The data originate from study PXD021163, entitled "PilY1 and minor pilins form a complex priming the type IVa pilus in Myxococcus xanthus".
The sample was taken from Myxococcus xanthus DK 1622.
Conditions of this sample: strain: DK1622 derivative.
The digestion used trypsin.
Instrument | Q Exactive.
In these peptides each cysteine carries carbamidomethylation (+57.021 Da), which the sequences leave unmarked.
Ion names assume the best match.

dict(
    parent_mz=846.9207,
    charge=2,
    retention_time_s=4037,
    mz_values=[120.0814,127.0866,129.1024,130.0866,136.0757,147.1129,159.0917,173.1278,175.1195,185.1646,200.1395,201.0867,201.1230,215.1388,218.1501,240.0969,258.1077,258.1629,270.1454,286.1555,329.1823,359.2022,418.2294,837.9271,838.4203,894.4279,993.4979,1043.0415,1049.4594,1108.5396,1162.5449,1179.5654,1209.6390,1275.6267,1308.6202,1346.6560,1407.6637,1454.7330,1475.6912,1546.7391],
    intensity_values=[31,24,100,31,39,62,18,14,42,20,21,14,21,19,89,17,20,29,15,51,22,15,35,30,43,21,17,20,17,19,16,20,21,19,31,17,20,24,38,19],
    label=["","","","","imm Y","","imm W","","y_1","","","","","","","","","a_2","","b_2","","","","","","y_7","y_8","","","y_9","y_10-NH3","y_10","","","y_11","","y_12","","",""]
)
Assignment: VWVEADVYEQDLAR
ID confidence: 90%
PTMs: none
Chemical formula: C76H113N19O25
Matched intensity: 28%
Cleavages seen: 7 of 13
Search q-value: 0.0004
Stretches of unproven order: V1-W2, Y8-A13